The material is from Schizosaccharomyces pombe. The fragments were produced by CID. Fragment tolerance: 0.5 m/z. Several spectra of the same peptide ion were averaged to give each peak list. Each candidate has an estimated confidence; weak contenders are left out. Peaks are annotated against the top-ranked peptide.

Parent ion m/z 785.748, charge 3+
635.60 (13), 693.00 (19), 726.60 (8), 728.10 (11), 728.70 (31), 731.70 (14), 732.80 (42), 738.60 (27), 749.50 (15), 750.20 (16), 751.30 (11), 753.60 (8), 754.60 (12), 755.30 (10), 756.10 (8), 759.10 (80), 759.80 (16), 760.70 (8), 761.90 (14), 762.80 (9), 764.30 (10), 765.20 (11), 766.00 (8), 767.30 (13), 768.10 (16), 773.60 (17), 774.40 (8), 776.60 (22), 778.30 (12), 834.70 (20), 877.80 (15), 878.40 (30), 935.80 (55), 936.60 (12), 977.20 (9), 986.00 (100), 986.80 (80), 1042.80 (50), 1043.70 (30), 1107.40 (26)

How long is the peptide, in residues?
Length: 23 residues.

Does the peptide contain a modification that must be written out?
No modification to report.

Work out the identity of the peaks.
749.50 -> y7, 635.60 -> y12(2+), 693.00 -> y13(2+) +D, 728.70 -> y14(2+) +A, 778.30 -> y15(2+) +V, 834.70 -> y16(2+) +L, 878.40 -> y17(2+) +S, 935.80 -> y18(2+) +D, 986.00 -> y19(2+) +T, 1042.80 -> y20(2+) +I, 1107.40 -> y21(2+) +E, 738.60 -> y21(3+)

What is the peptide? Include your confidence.
1. AAEITDSLVADAIQHAPSAHLPK 0.99

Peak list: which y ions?
y7, y12, y13, y14, y15, y16, y17, y18, y19, y20 and y21.

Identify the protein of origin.
Rpb7-binding protein seb1 (seb1, Q9UTE3), residues 99 to 121.

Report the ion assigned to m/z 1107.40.
m/z 1107.40: y21(2+), the last 21 residues (EITDSLVADAIQHAPSAHLPK), charge 2+.

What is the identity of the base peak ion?
m/z 986.00 is y19(2+): the last 19 residues (TDSLVADAIQHAPSAHLPK), charge 2+.